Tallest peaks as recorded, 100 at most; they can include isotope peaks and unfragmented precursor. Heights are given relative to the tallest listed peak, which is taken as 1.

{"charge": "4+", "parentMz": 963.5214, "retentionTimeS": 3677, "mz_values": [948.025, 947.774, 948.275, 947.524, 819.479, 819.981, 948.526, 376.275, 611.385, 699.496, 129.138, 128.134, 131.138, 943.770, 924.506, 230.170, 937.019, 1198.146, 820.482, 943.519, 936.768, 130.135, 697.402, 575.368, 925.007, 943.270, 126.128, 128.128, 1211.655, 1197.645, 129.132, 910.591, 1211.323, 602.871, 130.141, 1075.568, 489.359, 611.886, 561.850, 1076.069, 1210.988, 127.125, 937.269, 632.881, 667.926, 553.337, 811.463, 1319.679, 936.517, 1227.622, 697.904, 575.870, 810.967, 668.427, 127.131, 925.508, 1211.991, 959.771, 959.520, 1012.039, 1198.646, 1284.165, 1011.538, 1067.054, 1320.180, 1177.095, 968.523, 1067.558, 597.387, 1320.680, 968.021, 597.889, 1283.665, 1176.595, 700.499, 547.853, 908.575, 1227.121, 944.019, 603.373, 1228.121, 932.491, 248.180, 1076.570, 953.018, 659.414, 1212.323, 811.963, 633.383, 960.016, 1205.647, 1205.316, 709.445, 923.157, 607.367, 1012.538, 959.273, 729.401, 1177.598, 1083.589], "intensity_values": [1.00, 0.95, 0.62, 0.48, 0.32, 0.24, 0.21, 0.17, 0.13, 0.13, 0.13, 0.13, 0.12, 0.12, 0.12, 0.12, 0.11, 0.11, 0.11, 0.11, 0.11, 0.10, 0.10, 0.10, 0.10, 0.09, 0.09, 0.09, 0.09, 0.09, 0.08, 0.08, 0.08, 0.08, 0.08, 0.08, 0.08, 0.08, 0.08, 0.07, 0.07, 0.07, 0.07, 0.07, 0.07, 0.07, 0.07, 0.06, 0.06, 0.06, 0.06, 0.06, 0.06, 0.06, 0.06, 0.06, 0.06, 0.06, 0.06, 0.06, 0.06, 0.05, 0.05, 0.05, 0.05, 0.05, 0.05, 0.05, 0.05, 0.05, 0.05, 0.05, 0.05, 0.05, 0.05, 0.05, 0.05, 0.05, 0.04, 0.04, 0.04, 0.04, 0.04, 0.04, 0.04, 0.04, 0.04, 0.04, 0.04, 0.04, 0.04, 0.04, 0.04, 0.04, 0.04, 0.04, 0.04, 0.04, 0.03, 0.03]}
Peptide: (tmt)-RRPTPATLVLTSDQSSPEIDEDRM(ox)PNPLLK(tmt)
Conf.: secure, 99%
PTMs: a TMT 6/10/11-plex tag on the N-terminus, oxidation on M24 and a TMT 6/10/11-plex tag on K30
Chemical formula: C160[13C]8H282N44[15N]2O54S
Theoretical neutral mass: 3850.0664 Da
Precursor error: -2.6 ppm
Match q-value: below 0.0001
From protein: Protein phosphatase 1 regulatory subunit 1A (PPP1R1A, A0A3Q2HRU2)
Position in protein: 114-143
Residues the ladder does not order: R1-L8, T11-D13, Q14-E18, I19-D20, E21-D22, R23-M24, P25-N26, P27-L28
Peak labels:
- y1, 376.275
- y2, 489.359
- y4, 699.496
- y6, 910.591
- y8++, 607.367
- y10++, 729.401
- b8++, 561.850
- b9++, 611.385
- b10++, 667.926
- b13++, 819.479
- b18++, 1083.589
- b20++, 1197.645
- b22++, 1319.679
- y8-CH4SO++, 575.368
- y10-CH4SO++, 697.402
- b8-NH3++, 553.337
- b9-NH3++, 602.871
- b10-NH3++, 659.414
- b11-H2O++, 709.445
- b13-NH3++, 810.967
- prec-CH4SO++++, 947.524
- prec-NH3++++, 959.273
- whole tag, 230.170
- tag reporter, 126.128
- tag reporter, 127.125
- tag reporter, 127.131
- tag reporter, 128.128
- tag reporter, 128.134
- tag reporter, 129.132
- tag reporter, 129.138
- tag reporter, 130.135
- tag reporter, 130.141
- tag reporter, 131.138
- y8-CH4SO++ isotope, 575.870
- b9-NH3++ isotope, 603.373
- b9++ isotope, 611.886
- b10++ isotope, 668.427
- y10-CH4SO++ isotope, 697.904
- y4 isotope, 700.499
- b13-NH3++ isotope, 811.463
- b13-NH3++ 2nd isotope, 811.963
- b13++ isotope, 819.981
- b13++ 2nd isotope, 820.482
- prec-CH4SO++++ isotope, 947.774
- prec-CH4SO++++ 2nd isotope, 948.025
- prec-CH4SO++++ 3rd isotope, 948.275
- prec-NH3++++ isotope, 959.520
- prec-NH3++++ 2nd isotope, 959.771
- prec-NH3++++ 3rd isotope, 960.016
- b20++ isotope, 1198.146
- b20++ 2nd isotope, 1198.646
- b22++ isotope, 1320.180
- b22++ 2nd isotope, 1320.680

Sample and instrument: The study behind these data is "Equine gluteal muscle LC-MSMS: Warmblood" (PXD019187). The analysed material came from Equus caballus. Recorded for this sample: strain: Warmblood; material: gluteus medius muscle; mixed groups: myofibrillar myopathy and control horses in one TMT10 set; extract: RIPA buffer protein extract, tryptic peptides. The digest was prepared with trypsin. Tandem mass spectra were obtained on Q Exactive HF.